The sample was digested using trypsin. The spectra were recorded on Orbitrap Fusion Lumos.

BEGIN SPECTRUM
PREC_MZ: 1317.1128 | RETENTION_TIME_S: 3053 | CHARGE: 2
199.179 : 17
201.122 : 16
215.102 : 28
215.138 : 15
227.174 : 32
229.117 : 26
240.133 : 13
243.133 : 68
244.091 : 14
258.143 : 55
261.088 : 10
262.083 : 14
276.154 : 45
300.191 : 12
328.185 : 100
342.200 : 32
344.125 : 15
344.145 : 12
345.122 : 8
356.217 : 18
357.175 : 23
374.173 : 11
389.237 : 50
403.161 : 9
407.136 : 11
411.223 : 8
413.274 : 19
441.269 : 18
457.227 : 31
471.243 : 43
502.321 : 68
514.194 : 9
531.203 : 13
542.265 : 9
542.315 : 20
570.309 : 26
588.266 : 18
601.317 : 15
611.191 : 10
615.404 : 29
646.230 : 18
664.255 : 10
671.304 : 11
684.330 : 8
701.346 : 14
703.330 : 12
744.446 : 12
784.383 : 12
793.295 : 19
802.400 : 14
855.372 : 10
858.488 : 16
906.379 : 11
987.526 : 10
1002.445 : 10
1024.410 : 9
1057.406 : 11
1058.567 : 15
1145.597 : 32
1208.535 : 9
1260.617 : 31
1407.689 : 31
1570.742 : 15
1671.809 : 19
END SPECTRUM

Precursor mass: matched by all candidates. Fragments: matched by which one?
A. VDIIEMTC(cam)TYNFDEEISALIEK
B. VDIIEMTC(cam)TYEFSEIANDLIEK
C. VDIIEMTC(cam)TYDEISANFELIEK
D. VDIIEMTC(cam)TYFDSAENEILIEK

It is D, VDIIEMTC(cam)TYFDSAENEILIEK.

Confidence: 0.99
Fragment ions: 276.154 y2 | 389.237 y3 | 502.321 y4 | 615.404 y5 | 744.446 y6 | 858.488 y7 | 987.526 y8 | 1058.567 y9 | 1145.597 y10 | 1260.617 y11 | 1407.689 y12 | 1570.742 y13 | 1671.809 y14 | 215.102 b2 | 328.185 b3 | 441.269 b4 | 570.309 b5 | 701.346 b6 | 802.400 b7 | 258.143 y2-H2O | 784.383 b7-H2O | 1208.535 b10-H2O | 300.191 a3 | 413.274 a4 | 542.315 a5 | 199.179 internal-II-CO | 201.122 internal-DI-CO | 215.138 internal-IE-CO | 227.174 internal-II | 229.117 internal-DI | 243.133 internal-IE | 244.091 internal-EN | 261.088 internal-EM | 262.083 internal-TC(cam) | 342.200 internal-DII | 356.217 internal-IIE | 357.175 internal-NEI | 374.173 internal-IEM | 471.243 internal-DIIE